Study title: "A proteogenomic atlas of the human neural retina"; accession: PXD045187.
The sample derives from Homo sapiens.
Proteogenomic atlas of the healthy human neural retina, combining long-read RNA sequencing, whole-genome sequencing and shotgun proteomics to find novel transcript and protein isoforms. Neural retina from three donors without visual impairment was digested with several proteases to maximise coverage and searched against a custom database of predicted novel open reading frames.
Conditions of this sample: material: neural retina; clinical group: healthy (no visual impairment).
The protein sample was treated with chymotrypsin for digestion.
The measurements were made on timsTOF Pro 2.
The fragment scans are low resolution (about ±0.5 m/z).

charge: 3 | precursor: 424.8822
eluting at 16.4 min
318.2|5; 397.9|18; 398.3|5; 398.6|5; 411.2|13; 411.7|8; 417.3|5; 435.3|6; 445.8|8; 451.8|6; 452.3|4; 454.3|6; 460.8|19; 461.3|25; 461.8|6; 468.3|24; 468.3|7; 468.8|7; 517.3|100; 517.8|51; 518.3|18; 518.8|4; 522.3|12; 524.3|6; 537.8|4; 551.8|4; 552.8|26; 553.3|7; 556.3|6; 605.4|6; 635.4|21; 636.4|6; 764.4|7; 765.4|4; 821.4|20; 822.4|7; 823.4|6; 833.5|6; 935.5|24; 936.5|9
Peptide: RHEVLEGNVGY - 99%
PTMs: none; Chemical formula: C55H85N17O18; Calculated mass: 1271.6258 Da; Protein match: Retinol-binding protein 3 (RBP3, P10745); Location: 122-132; Protein's organism: Homo sapiens; Precursor neutral mass: 1271.625 Da; Order not fixed by the main ion series: R1-V4, G10-Y11
Assignments: 452.3 is y4; 522.3 is b4; 635.4 is b5; 318.2 is b5^2; 764.4 is b6; 821.4 is b7; 411.2 is b7^2; 935.5 is b8; 468.3 is b8^2; 517.3 is b9^2; 435.3 is y4-NH3; 636.4 is b5+i; 765.4 is b6+i; 822.4 is b7+i; 936.5 is b8+i